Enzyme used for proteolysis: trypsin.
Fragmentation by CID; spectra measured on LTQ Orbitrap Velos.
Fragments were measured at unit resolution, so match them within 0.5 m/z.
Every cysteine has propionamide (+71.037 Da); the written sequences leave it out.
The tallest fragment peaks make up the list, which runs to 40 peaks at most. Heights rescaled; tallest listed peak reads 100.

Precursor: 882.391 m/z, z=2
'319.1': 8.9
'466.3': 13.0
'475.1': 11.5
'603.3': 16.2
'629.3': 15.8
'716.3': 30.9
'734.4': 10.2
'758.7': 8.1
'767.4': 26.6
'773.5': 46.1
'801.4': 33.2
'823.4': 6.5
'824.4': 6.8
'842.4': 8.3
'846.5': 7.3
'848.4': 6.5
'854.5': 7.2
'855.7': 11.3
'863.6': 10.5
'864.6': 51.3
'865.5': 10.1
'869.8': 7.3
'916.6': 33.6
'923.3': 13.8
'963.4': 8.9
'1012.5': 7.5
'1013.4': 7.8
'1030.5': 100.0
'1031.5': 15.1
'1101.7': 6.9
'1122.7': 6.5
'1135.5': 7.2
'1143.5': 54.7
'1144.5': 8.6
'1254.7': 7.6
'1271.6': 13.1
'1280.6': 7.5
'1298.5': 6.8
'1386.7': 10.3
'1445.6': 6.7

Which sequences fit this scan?
ETFDQLNDGDYFTAK 0.99

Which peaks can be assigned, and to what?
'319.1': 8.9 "y3"
'466.3': 13.0 "y4"
'475.1': 11.5 "b4-H2O"
'603.3': 16.2 "b5-H2O"
'629.3': 15.8 "y5"
'716.3': 30.9 "b6-H2O"
'734.4': 10.2 "b6"
'758.7': 8.1 "?"
'767.4': 26.6 "y13^2"
'773.5': 46.1 "?"
'801.4': 33.2 "y7"
'823.4': 6.5 "?"
'824.4': 6.8 "?"
'842.4': 8.3 "?"
'846.5': 7.3 "?"
'848.4': 6.5 "b7"
'854.5': 7.2 "?"
'855.7': 11.3 "?"
'863.6': 10.5 "?"
'864.6': 51.3 "?"
'865.5': 10.1 "?"
'869.8': 7.3 "?"
'916.6': 33.6 "y8"
'923.3': 13.8 "?"
'963.4': 8.9 "b8"
'1012.5': 7.5 "y9-H2O"
'1013.4': 7.8 "y9-NH3"
'1030.5': 100.0 "y9"
'1031.5': 15.1 "y9 13C"
'1101.7': 6.9 "?"
'1122.7': 6.5 "?"
'1135.5': 7.2 "b10"
'1143.5': 54.7 "y10"
'1144.5': 8.6 "y10 13C"
'1254.7': 7.6 "y11-NH3"
'1271.6': 13.1 "y11"
'1280.6': 7.5 "b11-H2O"
'1298.5': 6.8 "b11"
'1386.7': 10.3 "y12"
'1445.6': 6.7 "b12"

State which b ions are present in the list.
b6, b7, b8, b10, b11 and b12.

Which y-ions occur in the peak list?
y3, y4, y5, y7, y8, y9, y10, y11, y12 and y13.